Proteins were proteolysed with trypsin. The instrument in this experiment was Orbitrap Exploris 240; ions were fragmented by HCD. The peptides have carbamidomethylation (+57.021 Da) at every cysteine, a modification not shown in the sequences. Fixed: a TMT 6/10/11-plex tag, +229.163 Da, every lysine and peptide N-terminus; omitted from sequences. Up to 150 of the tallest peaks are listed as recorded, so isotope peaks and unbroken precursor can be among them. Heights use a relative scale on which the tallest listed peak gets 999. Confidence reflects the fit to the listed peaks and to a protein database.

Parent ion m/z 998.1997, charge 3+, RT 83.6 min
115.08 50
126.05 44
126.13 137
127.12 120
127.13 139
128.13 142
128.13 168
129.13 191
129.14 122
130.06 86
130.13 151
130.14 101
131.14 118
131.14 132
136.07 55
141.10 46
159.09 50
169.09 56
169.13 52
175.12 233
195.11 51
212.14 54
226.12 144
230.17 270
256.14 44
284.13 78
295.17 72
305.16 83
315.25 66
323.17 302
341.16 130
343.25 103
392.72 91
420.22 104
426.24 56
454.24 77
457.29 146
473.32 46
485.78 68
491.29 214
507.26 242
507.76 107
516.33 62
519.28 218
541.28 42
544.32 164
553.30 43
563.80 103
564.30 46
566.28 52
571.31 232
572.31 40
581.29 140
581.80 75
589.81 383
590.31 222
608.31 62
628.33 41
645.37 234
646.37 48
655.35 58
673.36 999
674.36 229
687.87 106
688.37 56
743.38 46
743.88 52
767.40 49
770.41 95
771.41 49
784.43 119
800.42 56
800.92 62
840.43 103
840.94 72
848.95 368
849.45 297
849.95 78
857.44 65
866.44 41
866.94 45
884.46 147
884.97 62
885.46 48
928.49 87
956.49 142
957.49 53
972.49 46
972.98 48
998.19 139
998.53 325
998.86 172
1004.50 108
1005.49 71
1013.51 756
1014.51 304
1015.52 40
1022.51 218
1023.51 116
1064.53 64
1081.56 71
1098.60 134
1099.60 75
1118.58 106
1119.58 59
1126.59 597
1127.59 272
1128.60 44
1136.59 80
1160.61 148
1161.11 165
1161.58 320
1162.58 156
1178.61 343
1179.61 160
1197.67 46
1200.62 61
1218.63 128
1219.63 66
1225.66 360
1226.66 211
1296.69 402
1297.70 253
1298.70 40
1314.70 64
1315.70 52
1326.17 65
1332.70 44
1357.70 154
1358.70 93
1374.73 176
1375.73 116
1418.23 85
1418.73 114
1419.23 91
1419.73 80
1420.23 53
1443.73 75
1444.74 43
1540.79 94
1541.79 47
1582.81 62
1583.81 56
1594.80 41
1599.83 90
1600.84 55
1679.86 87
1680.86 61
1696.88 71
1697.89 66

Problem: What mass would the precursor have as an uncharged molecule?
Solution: 2991.577 Da, obtained as 3 × (m/z − 1.00728).

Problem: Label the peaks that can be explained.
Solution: 673.36 (b4) | 1013.51 (b7) | 1126.59 (b8) | 1296.69 (b10) | 589.81 (y11++) | 848.95 (y16++) | 1225.66 (b9) | 1178.61 (y11) | 998.53 (prec+++ M+1) | 1161.58 (y11-NH3) | 1014.51 (b7 M+1) | 323.17 (int(PPQ)) | 849.45 (y16++ M+1) | 1127.59 (b8 M+1) | 230.17 (whole tag) | 1297.70 (b10 M+1) | 645.37 (a4) | 175.12 (y1) | 571.31 (y5) | 674.36 (b4 M+1) | 590.31 (y11++ M+1) | 519.28 (int(PPQPV)) | 1226.66 (b9 M+1) | 129.13 (tag reporter) | 1374.73 (y13) | 998.86 (prec+++ M+2) | 128.13 (tag reporter) | 544.32 (b3) | 1179.61 (y11 M+1) | 1162.58 (y11-NH3 M+1) | 1357.70 (y13-NH3) | 130.13 (tag reporter) | 1160.61 (y11-H2O) | 884.46 (y17++) | 457.29 (b2) | 226.12 (int(PQ)) | 128.13 (tag reporter) | 956.49 (b6) | 581.29 (y11-NH3++) | 127.13 (tag reporter) | 998.19 (prec+++) | 126.13 (tag reporter) | 1098.60 (a8) | 131.14 (tag reporter) | 341.16 (int(PWG)) | 129.14 (tag reporter) | 127.12 (tag reporter) | 784.43 (y7) | 131.14 (tag reporter) | 1375.73 (y13 M+1) | 687.87 (y13++) | 420.22 (int(PPQP)) | 840.43 (y16-NH3++) | 343.25 (b1) | 130.14 (tag reporter) | 770.41 (b5) | 1358.70 (y13-NH3 M+1) | 392.72 (y7++) | 1599.83 (y15) | 928.49 (a6) | 1679.86 (y16-NH3) | 849.95 (y16++ M+2) | 284.13 (int(PW)) | 454.24 (int(PWGL)) | 1099.60 (a8 M+1) | 581.80 (y11-NH3++ M+1) | 840.94 (y16-NH3++ M+1) | 1081.56 (y10) | 1696.88 (y16) | 315.25 (a1) | 1697.89 (y16 M+1) | 1064.53 (y10-NH3) | 800.92 (y15++ M+1) | 1582.81 (y15-NH3) | 884.97 (y17++ M+1) | 516.33 (a3) | 608.31 (int(PPAEGR)) | 1680.86 (y16-NH3 M+1) | 655.35 (b4-H2O) | 688.37 (y13++ M+1) | 1583.81 (y15-NH3 M+1) | 800.42 (y15++) | 169.09 (int(AP)) | 1600.84 (y15 M+1) | 957.49 (b6 M+1) | 743.88 (y14-NH3++ M+1) | 195.11 (int(PP)) | 159.09 (W immonium) | 767.40 (y7-NH3) | 646.37 (a4 M+1) | 141.10 (int(AP-CO)) | 743.38 (y14-NH3++) | 1197.67 (a9) | 1128.60 (b8 M+2) | 256.14 (int(PW-CO)) | 553.30 (y5-H2O) | 541.28 (y10++) | 1015.52 (b7 M+2) | 1298.70 (b10 M+2) | 572.31 (y5 M+1)

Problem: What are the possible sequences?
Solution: LNSEPWGLVAPPQPVPPAEGRPGLER, 99%

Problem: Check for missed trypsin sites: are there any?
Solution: No.